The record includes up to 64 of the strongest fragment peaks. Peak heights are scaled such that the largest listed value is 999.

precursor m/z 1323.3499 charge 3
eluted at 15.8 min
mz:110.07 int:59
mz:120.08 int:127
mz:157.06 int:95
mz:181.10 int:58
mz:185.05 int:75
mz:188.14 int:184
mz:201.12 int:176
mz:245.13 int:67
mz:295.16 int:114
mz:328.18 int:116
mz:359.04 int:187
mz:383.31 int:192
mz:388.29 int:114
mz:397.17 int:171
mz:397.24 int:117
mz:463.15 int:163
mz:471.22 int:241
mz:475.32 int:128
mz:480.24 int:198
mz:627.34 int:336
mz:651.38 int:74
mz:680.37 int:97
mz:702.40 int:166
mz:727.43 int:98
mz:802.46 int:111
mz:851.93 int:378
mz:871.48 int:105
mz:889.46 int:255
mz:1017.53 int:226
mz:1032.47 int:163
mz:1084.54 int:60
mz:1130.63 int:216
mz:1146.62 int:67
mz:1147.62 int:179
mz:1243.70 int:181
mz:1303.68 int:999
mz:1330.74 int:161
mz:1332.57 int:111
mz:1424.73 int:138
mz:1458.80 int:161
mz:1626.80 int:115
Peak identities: [(110.07, "imm H"), (328.18, "internal-DVI"), (471.22, "internal-NDQL"), (480.24, "y5-NH3++"), (702.40, "y3-NH3"), (889.46, "b5"), (1017.53, "b6"), (1130.63, "b7"), (1146.62, "y7"), (1243.70, "b8"), (1330.74, "b9"), (1424.73, "y9"), (1626.80, "y11")]
ID: (tmtpro)-LNQNDQLLSVPDVINC(cam)LTTTYDGLEQMHK(tmtpro) (confidence 0.90)
Formula: C159[13C]14H281N41[15N]4O56S2
Theoretical neutral mass: 3967.0316 Da
Bonds covered: 8 of 28
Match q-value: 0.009
Protein's organism: Homo sapiens
Measured neutral mass: 3967.028 Da
Order not fixed by the main ion series: L1-D5, V10-T18, Y21-D22, G23-K29

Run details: Source organism: Homo sapiens. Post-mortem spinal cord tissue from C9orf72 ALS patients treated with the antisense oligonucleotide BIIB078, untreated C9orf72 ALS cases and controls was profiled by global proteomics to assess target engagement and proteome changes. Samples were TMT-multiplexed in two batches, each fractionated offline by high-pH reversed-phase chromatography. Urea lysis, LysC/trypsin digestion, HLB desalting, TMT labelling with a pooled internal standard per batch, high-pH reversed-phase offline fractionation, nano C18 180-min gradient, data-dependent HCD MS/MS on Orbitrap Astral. Experimental condition: run type: fraction series; material: spinal cord tissue; extract: high-pH reversed-phase peptide fraction; fraction: 05. The digest was prepared with trypsin. How were the spectra acquired? On Orbitrap Astral, using HCD.